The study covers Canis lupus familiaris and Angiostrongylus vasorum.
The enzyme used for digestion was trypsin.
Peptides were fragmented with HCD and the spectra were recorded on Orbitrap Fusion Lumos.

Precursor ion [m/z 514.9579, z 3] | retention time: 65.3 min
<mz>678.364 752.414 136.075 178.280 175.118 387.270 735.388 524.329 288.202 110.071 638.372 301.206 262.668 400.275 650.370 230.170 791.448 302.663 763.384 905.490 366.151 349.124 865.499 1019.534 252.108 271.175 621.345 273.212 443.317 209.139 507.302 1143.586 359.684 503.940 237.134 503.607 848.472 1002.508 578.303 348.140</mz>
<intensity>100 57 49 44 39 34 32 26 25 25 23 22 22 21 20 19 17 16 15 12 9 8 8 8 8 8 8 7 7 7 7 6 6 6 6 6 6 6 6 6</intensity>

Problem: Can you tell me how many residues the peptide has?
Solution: It has 11 residues.

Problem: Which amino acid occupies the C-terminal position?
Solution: Arginine, R.

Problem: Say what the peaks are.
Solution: imm H (110.071), imm Y (136.075), y_1+ (175.118), internal-HV-CO (209.139), tag ion (230.170), internal-HV (237.134), internal-NH (252.108), y_4++ (262.668), y_2-NH3+ (271.175), a_1+ (273.212), y_2+ (288.202), b_1+ (301.206), internal-NNH (366.151), y_3+ (387.270), b_2+ (400.275), y_4-NH3+ (507.302), y_4+ (524.329), y_5-NH3+ (621.345), y_5+ (638.372), a_4+ (650.370), b_4+ (678.364), y_6-NH3+ (735.388), y_6+ (752.414), b_5+ (791.448), y_7-NH3+ (848.472), y_7+ (865.499), b_6+ (905.490), b_7-NH3+ (1002.508), b_7+ (1019.534), y_9+ (1143.586)

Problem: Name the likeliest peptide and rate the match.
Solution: (+229.16)-AVDYINNHVLR
ID confidence: 99%